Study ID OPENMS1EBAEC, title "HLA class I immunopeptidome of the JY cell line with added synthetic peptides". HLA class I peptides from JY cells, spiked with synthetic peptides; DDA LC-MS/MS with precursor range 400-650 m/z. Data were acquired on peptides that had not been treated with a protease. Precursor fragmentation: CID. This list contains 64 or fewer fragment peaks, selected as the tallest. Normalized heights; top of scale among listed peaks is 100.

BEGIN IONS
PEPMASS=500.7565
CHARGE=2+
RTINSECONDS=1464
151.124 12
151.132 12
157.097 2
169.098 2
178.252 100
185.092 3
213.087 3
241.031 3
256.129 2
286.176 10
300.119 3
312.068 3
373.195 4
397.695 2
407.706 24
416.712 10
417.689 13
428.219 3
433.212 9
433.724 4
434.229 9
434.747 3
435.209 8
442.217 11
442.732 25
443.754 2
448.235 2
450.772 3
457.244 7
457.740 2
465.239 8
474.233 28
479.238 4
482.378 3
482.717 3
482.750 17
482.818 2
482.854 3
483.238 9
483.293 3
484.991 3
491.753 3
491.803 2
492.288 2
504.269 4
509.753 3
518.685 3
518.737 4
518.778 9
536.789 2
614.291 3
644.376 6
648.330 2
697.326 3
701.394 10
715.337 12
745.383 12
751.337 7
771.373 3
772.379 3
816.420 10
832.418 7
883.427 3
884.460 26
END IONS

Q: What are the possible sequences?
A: SPDGTRTPAV
Probability correct: 99%

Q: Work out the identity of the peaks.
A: [(157.097, "a(2)"), (185.092, "b(2)"), (286.176, "y(3)"), (300.119, "b(3)"), (397.695, "b(8)-H2O^2"), (433.212, "b(9)-H2O^2"), (442.217, "b(9)^2"), (448.235, "y(9)-H2O^2"), (457.244, "y(9)^2"), (491.753, "p-H2O^2"), (614.291, "b(6)"), (644.376, "y(6)"), (697.326, "b(7)-H2O"), (701.394, "y(7)"), (715.337, "b(7)"), (816.420, "y(8)"), (883.427, "b(9)")]

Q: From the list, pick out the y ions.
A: y3, y6, y7, y8 and y9.